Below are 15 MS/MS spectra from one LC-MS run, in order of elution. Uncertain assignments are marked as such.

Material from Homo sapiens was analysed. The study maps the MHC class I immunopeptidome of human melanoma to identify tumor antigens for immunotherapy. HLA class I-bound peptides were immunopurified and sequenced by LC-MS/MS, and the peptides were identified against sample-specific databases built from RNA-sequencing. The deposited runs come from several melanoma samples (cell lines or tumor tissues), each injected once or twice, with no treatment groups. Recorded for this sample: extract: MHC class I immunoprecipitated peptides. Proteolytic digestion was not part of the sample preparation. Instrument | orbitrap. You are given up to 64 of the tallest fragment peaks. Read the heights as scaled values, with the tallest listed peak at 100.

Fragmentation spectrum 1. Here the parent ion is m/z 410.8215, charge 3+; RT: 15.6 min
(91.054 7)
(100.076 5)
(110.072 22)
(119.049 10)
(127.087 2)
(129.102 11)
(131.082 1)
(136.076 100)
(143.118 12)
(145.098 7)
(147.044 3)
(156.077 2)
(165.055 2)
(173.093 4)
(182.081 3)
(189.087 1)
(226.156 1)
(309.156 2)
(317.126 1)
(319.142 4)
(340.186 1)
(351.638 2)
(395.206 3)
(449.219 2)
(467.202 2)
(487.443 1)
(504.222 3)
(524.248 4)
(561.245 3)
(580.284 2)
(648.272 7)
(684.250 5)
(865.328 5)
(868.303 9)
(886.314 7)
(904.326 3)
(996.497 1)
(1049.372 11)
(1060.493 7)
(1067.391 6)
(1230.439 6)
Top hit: unassigned
Measured neutral mass: 1229.443 Da

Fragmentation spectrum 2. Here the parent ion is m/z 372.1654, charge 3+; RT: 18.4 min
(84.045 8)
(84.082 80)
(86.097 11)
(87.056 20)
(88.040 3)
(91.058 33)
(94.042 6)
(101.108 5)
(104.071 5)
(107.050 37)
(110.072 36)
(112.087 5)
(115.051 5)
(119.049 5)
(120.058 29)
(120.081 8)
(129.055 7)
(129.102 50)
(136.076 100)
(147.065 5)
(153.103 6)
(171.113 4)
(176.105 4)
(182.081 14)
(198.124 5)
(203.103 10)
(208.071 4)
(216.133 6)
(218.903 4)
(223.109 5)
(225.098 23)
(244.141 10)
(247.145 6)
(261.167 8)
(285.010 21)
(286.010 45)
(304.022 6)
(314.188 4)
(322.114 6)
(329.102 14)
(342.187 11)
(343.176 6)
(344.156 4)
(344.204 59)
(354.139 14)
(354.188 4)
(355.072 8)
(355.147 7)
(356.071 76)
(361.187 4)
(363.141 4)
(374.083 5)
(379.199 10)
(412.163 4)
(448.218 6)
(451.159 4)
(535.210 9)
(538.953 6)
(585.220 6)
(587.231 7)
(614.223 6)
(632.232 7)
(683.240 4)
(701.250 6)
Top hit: KSYSNSHEY, 85%; or none of these, 15%
Mass error: +1.5 ppm
Intensity explained: 34%
Bond coverage: 4 of 8
Organism: Homo sapiens
Measured neutral mass: 1113.474 Da
Peaks accounted for: 136.08 is imm. Y, 84.08 is imm. K-NH3, 110.07 is imm. H, 87.06 is imm. N, 182.08 is y(1), 354.14 is internal SHE, 379.20 is b(3), 535.21 is y(4), 84.05 is imm. E-H2O, 632.23 is y(5)-NH3, 216.13 is b(2), 448.22 is b(4)-H2O, 198.12 is b(2)-H2O, 101.11 is a(1), 361.19 is b(3)-H2O

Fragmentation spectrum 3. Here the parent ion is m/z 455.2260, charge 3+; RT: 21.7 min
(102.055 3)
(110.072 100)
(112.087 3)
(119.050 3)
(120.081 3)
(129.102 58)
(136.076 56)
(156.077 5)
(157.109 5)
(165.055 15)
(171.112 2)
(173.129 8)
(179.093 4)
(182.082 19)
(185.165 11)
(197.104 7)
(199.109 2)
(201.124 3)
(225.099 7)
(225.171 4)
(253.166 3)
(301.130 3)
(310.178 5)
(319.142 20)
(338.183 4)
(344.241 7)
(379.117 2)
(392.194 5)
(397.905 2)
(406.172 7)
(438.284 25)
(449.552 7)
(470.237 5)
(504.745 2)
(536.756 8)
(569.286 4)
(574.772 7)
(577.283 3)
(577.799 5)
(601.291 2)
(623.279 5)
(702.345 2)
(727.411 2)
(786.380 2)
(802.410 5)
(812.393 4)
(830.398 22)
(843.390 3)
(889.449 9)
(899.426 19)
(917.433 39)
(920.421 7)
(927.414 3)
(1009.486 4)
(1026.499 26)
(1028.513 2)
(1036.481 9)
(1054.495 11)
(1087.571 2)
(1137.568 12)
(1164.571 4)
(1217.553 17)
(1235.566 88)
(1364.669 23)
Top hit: KSLDRETQSHY, 99%
Mass error: +2.5 ppm
Intensity explained: 48%
Bond coverage: 6 of 10
Organism: Homo sapiens
Measured neutral mass: 1362.656 Da
Peaks accounted for: 110.07 is imm. H, 1235.57 is y(10), 136.08 is imm. Y, 319.14 is y(2), 182.08 is y(1), 1217.55 is y(10)-H2O, 173.13 is internal SL-CO, 449.55 is precursor-NH3^3, 920.42 is y(7), 574.77 is y(9)^2, 225.10 is internal SH, 197.10 is internal SH-CO, 406.17 is y(3), 1164.57 is b(10)-H2O, 112.09 is imm. R-NH3, 301.13 is y(2)-H2O, 102.06 is imm. E, 201.12 is internal SL, 199.11 is b(2)-NH3, 1028.51 is b(9)-NH3

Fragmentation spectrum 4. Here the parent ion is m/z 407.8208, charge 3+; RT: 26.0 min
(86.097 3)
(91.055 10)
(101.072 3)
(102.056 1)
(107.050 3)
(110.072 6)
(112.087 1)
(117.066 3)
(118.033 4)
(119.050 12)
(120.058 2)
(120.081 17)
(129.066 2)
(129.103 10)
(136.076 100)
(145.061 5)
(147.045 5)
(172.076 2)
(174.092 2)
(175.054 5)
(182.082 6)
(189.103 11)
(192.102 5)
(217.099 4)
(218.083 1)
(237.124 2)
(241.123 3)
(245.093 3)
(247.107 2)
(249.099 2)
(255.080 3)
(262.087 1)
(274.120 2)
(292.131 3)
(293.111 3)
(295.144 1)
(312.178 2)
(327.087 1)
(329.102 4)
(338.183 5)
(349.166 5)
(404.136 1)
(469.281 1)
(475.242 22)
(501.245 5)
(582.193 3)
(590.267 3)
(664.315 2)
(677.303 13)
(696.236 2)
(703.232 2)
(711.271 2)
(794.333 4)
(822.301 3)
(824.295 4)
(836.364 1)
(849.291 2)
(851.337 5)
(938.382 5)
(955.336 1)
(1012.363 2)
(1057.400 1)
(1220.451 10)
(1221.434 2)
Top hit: no reliable match
Measured neutral mass: 1220.441 Da

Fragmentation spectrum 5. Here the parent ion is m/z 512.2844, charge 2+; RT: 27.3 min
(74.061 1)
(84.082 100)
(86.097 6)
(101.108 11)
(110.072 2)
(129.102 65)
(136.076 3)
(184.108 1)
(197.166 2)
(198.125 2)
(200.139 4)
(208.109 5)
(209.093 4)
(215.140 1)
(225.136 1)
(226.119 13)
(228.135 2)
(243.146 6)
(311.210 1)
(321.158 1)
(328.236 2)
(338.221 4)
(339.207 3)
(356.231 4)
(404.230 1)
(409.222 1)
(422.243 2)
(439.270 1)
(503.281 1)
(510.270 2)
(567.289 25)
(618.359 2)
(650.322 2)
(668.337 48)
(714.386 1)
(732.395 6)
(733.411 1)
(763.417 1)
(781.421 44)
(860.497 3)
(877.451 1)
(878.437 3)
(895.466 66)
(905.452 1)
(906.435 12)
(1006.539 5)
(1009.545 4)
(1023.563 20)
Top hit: KNLTGTARY, 99%
Mass error: +3.3 ppm
Intensity explained: 76%
Bond coverage: 6 of 8
Measured neutral mass: 1022.554 Da
Peaks accounted for: 84.08 is imm. K-NH3, 895.47 is y(8), 668.34 is y(6), 781.42 is y(7), 567.29 is y(5), 1023.56 is precursor, 226.12 is b(2)-NH3, 101.11 is a(1), 243.15 is b(2), 86.10 is imm. L/I, 200.14 is internal NL-CO, 338.22 is b(3)-H2O, 356.23 is b(3), 136.08 is imm. Y, 339.21 is b(3)-NH3, 878.44 is y(8)-NH3, 510.27 is y(4), 650.32 is y(6)-H2O, 328.24 is a(3), 228.14 is internal NL, 503.28 is precursor-H2O^2, 439.27 is b(4)-H2O, 877.45 is y(8)-H2O, 321.16 is y(2)-NH3, 215.14 is internal LT, 74.06 is imm. T, 409.22 is y(3), 225.14 is b(2)-H2O, 763.42 is y(7)-H2O

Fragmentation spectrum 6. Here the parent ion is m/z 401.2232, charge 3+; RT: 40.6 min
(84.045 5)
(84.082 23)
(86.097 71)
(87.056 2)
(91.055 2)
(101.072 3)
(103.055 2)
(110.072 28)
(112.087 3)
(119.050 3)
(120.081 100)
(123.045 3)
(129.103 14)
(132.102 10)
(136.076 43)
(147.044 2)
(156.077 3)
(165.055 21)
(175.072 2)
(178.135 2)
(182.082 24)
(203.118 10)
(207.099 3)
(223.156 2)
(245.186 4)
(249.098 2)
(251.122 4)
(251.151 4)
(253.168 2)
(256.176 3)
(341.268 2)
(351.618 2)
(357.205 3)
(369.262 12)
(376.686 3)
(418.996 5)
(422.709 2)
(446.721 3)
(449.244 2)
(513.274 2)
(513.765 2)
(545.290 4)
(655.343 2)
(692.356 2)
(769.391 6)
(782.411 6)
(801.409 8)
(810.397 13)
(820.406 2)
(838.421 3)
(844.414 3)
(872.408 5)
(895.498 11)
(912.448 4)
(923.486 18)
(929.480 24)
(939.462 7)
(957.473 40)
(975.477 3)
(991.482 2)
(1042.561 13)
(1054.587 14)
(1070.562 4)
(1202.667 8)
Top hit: FMREKQHLL, 85%; or none of these, 15%
Mass error: +3.3 ppm
Intensity explained: 57%
Bond coverage: 4 of 8
Organism: Homo sapiens
Measured neutral mass: 1200.648 Da
Peaks accounted for: 120.08 is imm. F, 86.10 is imm. L/I, 957.47 is b(7), 110.07 is imm. H, 929.48 is a(7), 84.08 is imm. K-NH3, 1054.59 is y(8), 1042.56 is a(8), 132.10 is y(1), 939.46 is b(7)-H2O, 84.05 is imm. E-H2O, 1070.56 is b(8), 245.19 is y(2), 251.12 is a(2), 251.15 is internal HL, 545.29 is internal MREK, 101.07 is imm. Q, 112.09 is imm. R-NH3, 223.16 is internal HL-CO, 692.36 is b(5)

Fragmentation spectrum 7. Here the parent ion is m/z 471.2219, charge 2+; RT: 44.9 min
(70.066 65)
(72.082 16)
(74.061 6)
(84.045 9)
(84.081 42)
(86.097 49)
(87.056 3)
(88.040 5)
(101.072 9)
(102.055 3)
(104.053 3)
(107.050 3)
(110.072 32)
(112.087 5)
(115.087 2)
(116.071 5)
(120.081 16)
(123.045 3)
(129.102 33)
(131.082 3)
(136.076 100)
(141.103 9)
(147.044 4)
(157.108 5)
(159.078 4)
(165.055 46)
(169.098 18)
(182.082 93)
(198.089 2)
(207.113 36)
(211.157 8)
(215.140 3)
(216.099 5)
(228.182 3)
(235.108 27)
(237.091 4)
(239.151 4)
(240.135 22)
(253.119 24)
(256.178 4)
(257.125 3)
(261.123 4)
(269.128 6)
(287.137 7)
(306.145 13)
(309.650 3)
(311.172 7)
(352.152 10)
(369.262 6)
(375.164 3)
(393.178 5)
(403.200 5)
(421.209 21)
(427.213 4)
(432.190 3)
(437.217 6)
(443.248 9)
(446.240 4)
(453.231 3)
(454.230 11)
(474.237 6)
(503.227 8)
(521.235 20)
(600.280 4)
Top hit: AYASQPAAY, 95%
Mass error: +0.2 ppm
Intensity explained: 57%
Bond coverage: 6 of 8
Organism: Homo sapiens
Measured neutral mass: 940.429 Da
Peaks accounted for: 136.08 is imm. Y, 182.08 is y(1), 70.07 is imm. P, 207.11 is a(2), 235.11 is b(2), 253.12 is y(2), 240.14 is internal PAA, 421.21 is y(4), 521.24 is b(5), 169.10 is internal PA, 306.15 is b(3), 84.05 is imm. Q-NH3, 101.07 is imm. Q, 141.10 is internal PA-CO, 503.23 is b(5)-H2O, 287.14 is internal ASQ, 403.20 is y(4)-H2O, 216.10 is internal SQ, 393.18 is b(4), 159.08 is internal AS, 600.28 is b(6)-H2O, 131.08 is internal AS-CO, 375.16 is b(4)-H2O, 198.09 is internal SQ-H2O

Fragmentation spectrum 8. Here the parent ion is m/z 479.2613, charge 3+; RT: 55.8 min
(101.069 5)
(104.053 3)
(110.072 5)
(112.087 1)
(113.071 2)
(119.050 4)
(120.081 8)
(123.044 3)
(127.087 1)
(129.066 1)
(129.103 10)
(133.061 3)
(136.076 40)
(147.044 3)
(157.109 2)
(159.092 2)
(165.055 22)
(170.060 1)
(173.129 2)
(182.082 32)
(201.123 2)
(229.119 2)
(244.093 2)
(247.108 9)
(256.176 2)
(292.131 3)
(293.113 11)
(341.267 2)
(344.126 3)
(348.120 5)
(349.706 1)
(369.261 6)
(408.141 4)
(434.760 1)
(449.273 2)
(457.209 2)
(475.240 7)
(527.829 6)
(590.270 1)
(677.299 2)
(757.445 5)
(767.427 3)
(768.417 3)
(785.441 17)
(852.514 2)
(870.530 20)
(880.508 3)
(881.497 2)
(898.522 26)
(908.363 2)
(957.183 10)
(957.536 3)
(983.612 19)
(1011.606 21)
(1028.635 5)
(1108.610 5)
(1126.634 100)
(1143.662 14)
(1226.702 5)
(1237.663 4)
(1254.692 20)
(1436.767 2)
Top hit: RSLARNSILDQY, 98%
Mass error: +2.9 ppm
Intensity explained: 68%
Bond coverage: 6 of 11
Organism: Homo sapiens
Measured neutral mass: 1434.762 Da
Peaks accounted for: 1126.63 is b(10), 136.08 is imm. Y, 182.08 is y(1), 898.52 is b(8), 1011.61 is b(9), 870.53 is a(8), 1254.69 is b(11), 983.61 is a(9), 785.44 is b(7), 293.11 is y(2)-NH3, 757.45 is a(7), 1226.70 is a(11), 408.14 is y(3)-NH3, 1237.66 is b(11)-NH3, 767.43 is b(7)-H2O, 768.42 is b(7)-NH3, 880.51 is b(8)-H2O, 292.13 is y(2)-H2O, 881.50 is b(8)-NH3, 201.12 is internal SL, 244.09 is internal DQ, 229.12 is internal LD, 173.13 is internal SL-CO, 112.09 is imm. R-NH3, 349.71 is b(6)^2

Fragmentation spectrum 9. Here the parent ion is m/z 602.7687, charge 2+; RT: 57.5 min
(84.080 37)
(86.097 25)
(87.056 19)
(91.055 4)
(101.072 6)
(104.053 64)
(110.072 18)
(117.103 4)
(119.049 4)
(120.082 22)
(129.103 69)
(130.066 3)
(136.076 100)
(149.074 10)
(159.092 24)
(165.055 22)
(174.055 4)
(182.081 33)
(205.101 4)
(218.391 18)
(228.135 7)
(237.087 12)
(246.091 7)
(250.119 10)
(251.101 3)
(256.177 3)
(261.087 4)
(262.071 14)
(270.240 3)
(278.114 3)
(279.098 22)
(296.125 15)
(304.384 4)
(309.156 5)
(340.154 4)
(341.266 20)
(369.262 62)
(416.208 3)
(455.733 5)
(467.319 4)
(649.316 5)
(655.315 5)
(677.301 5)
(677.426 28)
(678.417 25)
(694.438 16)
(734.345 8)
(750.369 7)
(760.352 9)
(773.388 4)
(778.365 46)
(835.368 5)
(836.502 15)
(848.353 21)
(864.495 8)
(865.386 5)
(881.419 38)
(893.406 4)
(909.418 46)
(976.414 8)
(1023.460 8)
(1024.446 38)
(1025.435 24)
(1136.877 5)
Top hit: no peptide assigned
Measured neutral mass: 1203.523 Da

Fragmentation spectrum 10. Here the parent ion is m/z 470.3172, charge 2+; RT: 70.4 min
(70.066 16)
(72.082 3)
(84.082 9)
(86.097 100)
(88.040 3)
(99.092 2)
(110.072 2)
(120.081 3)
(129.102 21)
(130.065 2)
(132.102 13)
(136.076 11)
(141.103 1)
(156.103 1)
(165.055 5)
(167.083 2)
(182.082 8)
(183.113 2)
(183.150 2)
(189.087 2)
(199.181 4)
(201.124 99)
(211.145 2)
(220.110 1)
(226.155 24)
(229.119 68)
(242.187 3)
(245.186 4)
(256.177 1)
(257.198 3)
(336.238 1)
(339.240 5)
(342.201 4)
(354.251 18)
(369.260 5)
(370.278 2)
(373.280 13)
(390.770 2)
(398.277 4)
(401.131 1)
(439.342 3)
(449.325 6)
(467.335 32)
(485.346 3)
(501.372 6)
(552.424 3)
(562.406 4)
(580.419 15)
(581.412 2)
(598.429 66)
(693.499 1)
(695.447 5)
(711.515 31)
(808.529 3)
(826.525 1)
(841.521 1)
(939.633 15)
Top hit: DILPKKIL, 95%
Mass error: +3.6 ppm
Intensity explained: 79%
Bond coverage: 6 of 7
Organism: Homo sapiens
Measured neutral mass: 938.620 Da
Peaks accounted for: 86.10 is imm. L/I, 201.12 is a(2), 229.12 is b(2), 598.43 is y(5), 467.34 is internal LPKK, 711.52 is y(6), 226.16 is internal PK, 354.25 is internal PKK, 70.07 is imm. P, 132.10 is y(1), 373.28 is y(3), 84.08 is imm. K-NH3, 501.37 is y(4), 339.24 is internal LPK, 695.45 is b(6), 342.20 is b(3), 245.19 is y(2), 808.53 is b(7), 257.20 is internal KK, 88.04 is a(1), 242.19 is internal KI, 211.15 is internal LP, 183.15 is internal LP-CO

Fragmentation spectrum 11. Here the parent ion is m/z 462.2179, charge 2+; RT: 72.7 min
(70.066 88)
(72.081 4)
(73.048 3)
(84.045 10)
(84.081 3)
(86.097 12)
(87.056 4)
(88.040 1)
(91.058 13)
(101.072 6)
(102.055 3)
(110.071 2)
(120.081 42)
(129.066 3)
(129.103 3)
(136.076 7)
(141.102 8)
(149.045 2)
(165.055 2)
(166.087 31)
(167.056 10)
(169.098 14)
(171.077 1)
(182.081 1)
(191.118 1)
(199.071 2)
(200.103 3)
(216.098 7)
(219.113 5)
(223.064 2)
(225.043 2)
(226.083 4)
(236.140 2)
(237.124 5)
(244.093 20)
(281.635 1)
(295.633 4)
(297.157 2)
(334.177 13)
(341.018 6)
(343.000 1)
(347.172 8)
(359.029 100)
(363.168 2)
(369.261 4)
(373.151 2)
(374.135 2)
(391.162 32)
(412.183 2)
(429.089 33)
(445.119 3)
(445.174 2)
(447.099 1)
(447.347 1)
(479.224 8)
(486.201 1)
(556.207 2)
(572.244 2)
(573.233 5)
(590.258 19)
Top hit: NEFAQPAF, 85%; or none of these, 15%
Mass error: +3.0 ppm
Intensity explained: 58%
Bond coverage: 5 of 7
Organism: Homo sapiens
Measured neutral mass: 922.421 Da
Peaks accounted for: 70.07 is imm. P, 120.08 is imm. F, 391.16 is b(3), 166.09 is y(1), 244.09 is b(2), 590.26 is b(5), 169.10 is internal PA, 334.18 is y(3), 84.05 is imm. E-H2O, 141.10 is internal PA-CO, 347.17 is internal FAQ, 216.10 is a(2), 101.07 is imm. Q, 237.12 is y(2), 573.23 is b(5)-NH3, 219.11 is y(2)-H2O, 226.08 is b(2)-H2O, 87.06 is a(1), 200.10 is internal AQ, 102.06 is imm. E, 373.15 is b(3)-H2O, 445.17 is b(4)-NH3, 374.14 is b(3)-NH3, 572.24 is b(5)-H2O, 363.17 is a(3), 297.16 is internal AQP

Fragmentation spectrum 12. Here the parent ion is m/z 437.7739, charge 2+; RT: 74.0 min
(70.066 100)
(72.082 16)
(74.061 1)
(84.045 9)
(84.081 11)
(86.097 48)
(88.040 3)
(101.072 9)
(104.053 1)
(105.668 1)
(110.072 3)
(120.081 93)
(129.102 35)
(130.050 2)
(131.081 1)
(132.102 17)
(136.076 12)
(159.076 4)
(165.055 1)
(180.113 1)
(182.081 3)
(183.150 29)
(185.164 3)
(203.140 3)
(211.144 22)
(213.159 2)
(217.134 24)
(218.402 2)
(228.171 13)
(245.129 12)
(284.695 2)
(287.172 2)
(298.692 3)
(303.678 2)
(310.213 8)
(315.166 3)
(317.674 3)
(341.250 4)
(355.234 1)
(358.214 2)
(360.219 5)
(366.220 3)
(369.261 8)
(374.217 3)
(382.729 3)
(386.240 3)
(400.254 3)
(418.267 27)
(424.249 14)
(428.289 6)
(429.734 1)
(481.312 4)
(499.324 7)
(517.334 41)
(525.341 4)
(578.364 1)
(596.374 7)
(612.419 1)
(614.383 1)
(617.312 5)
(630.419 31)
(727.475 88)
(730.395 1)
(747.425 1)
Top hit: FPLVKSAL, 95%
Mass error: +1.0 ppm
Intensity explained: 80%
Bond coverage: 6 of 7
Organism: Homo sapiens
Measured neutral mass: 873.533 Da
Peaks accounted for: 70.07 is imm. P, 120.08 is imm. F, 727.48 is y(7), 86.10 is imm. L/I, 517.33 is y(5), 630.42 is y(6), 183.15 is internal PL-CO, 418.27 is y(4), 217.13 is a(2), 211.14 is internal PL, 132.10 is y(1), 72.08 is imm. V, 228.17 is internal VK, 245.13 is b(2), 84.08 is imm. K-NH3, 310.21 is internal PLV, 499.32 is y(5)-H2O, 596.37 is internal PLVKSA, 428.29 is internal LVKS, 525.34 is internal PLVKS, 159.08 is internal SA, 203.14 is y(2), 185.16 is internal LV-CO, 386.24 is internal VKSA, 400.25 is y(4)-H2O, 358.21 is b(3), 213.16 is internal LV, 287.17 is internal KSA, 355.23 is y(7)-H2O^2, 131.08 is internal SA-CO

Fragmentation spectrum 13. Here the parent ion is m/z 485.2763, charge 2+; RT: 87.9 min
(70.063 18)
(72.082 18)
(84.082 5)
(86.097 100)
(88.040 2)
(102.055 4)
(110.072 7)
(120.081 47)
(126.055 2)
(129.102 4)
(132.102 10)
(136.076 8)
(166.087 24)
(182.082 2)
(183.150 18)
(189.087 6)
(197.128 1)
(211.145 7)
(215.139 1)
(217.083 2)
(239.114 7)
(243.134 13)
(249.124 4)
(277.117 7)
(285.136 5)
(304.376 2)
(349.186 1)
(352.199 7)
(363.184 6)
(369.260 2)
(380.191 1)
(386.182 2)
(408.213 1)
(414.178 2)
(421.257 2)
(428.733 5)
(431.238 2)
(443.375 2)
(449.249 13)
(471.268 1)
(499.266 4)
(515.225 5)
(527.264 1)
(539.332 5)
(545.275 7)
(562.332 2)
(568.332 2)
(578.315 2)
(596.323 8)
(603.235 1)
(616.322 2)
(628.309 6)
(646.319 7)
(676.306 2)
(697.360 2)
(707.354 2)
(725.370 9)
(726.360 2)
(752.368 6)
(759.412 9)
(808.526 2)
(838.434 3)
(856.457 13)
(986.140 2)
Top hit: LPLTHFEL, 95%
Mass error: +5.1 ppm
Intensity explained: 72%
Bond coverage: 6 of 7
Organism: Homo sapiens
Measured neutral mass: 968.538 Da
Peaks accounted for: 86.10 is imm. L/I, 120.08 is imm. F, 70.06 is imm. P, 183.15 is a(2), 856.46 is y(7), 243.13 is y(2)-H2O, 449.25 is internal PLTH, 132.10 is y(1), 759.41 is y(6), 596.32 is internal PLTHF, 277.12 is internal FE, 211.15 is b(2), 545.28 is y(4), 110.07 is imm. H, 646.32 is y(5), 352.20 is internal LTH, 239.11 is internal TH, 628.31 is y(5)-H2O, 428.73 is y(7)^2, 285.14 is internal HF, 515.23 is internal THFE, 102.06 is imm. E, 249.12 is internal FE-CO, 499.27 is internal LTHF, 386.18 is internal THF, 414.18 is internal HFE, 562.33 is b(5), 197.13 is internal LT-H2O, 215.14 is internal LT, 527.26 is y(4)-H2O, 408.21 is y(3)

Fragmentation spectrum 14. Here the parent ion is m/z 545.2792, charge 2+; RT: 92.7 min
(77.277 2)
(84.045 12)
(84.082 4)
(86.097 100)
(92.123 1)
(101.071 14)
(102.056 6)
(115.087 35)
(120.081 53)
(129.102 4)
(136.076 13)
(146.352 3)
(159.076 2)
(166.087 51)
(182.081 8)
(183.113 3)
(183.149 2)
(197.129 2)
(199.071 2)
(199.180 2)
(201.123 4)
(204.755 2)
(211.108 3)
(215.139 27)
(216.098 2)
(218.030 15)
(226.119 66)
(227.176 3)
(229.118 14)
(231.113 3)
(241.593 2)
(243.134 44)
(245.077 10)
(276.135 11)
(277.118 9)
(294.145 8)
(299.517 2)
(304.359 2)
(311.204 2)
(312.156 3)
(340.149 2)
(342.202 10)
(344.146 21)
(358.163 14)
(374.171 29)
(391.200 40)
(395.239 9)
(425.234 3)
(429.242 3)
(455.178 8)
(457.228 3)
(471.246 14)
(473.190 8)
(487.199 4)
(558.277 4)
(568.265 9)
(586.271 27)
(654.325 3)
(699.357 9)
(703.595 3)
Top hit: IEVEDLPQF, 98%
Mass error: +4.5 ppm
Intensity explained: 81%
Bond coverage: 7 of 8
Organism: Homo sapiens
Measured neutral mass: 1088.544 Da
Peaks accounted for: 86.10 is imm. L/I, 226.12 is internal PQ, 120.08 is imm. F, 166.09 is y(1), 243.13 is b(2), 391.20 is y(3), 374.17 is y(3)-NH3, 215.14 is a(2), 586.27 is b(5), 344.15 is internal VED, 471.25 is b(4), 101.07 is imm. Q, 358.16 is internal EVE, 229.12 is internal EV, 84.05 is imm. E-H2O, 276.14 is y(2)-H2O, 245.08 is internal ED, 342.20 is b(3), 699.36 is b(6), 277.12 is y(2)-NH3, 568.27 is b(5)-H2O, 473.19 is internal EVED, 294.15 is y(2), 102.06 is imm. E, 558.28 is a(5), 201.12 is internal EV-CO, 457.23 is internal VEDL, 211.11 is internal EV-H2O, 340.15 is internal EVE-H2O

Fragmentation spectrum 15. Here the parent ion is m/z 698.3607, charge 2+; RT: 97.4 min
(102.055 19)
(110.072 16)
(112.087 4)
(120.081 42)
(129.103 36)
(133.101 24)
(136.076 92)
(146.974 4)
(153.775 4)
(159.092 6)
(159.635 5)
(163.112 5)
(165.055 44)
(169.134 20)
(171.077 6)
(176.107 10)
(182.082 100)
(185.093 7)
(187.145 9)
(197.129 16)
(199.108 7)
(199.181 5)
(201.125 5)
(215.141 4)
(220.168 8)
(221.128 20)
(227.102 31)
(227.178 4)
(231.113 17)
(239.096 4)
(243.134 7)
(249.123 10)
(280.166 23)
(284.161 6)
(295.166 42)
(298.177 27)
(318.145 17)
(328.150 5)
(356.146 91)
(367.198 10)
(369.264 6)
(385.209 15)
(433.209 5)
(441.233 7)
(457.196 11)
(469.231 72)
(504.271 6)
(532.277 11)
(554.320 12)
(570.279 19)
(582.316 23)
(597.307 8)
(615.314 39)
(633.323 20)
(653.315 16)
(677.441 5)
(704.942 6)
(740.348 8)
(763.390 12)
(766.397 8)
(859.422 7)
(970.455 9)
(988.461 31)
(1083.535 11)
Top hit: FTSPVTPEELLY, 99%
Mass error: +7.1 ppm
Intensity explained: 76%
Bond coverage: 8 of 11
Organism: Homo sapiens
Measured neutral mass: 1394.707 Da
Peaks accounted for: 182.08 is y(1), 136.08 is imm. Y, 356.15 is internal PEE, 469.23 is internal PEEL, 120.08 is imm. F, 295.17 is y(2), 615.31 is b(6)-H2O, 227.10 is internal PE, 988.46 is b(9), 298.18 is internal PVT, 280.17 is internal PVT-H2O, 582.32 is internal PEELL, 221.13 is a(2), 633.32 is b(6), 169.13 is internal PV-CO, 102.06 is imm. E, 318.15 is b(3)-H2O, 231.11 is b(2)-H2O, 197.13 is internal PV, 653.32 is internal PVTPEE, 385.21 is internal TSPV, 763.39 is y(6), 532.28 is b(5), 457.20 is internal TPEE, 1083.54 is b(10)-H2O, 249.12 is b(2), 970.46 is b(9)-H2O, 199.11 is internal TP, 185.09 is internal SP, 243.13 is internal EL, 859.42 is b(8), 284.16 is internal SPV, 201.13 is internal VT, 433.21 is b(4), 199.18 is internal LL-CO, 328.15 is internal TPE, 227.18 is internal LL, 215.14 is internal EL-CO